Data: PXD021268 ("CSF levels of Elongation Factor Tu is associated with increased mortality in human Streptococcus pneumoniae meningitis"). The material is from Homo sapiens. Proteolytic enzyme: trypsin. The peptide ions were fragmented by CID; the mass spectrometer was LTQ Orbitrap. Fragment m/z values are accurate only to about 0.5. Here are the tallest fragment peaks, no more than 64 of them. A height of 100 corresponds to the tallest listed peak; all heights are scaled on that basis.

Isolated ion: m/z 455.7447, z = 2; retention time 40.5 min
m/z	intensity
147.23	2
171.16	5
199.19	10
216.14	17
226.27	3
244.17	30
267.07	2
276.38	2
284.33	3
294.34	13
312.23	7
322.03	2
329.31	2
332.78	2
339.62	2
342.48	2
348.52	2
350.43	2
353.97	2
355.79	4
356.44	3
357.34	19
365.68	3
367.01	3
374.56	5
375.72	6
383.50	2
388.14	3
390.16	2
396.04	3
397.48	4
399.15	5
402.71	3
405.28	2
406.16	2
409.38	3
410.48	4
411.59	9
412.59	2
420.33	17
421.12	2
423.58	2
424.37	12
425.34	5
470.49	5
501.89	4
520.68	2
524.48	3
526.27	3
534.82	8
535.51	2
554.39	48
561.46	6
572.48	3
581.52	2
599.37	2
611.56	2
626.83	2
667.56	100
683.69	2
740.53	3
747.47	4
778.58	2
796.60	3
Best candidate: [Carbamidomethyl]-GEILFFK
Confidence: 80%
Next best: GE[Carbamidomethyl]ILFFK, probability 5%; none of these, probability 15%
The peaks do not settle the modification site.
Protein: Neutrophil collagenase (MMP8, P22894); Residues: 293-299
Peak labels for the leading candidate: 147.23 y1, 216.14 a2, 226.27 b2-H2O, 244.17 b2, 294.34 y2, 357.34 b3, 424.37 y3-NH3, 470.49 b4, 554.39 y4, 667.56 y5, 796.60 y6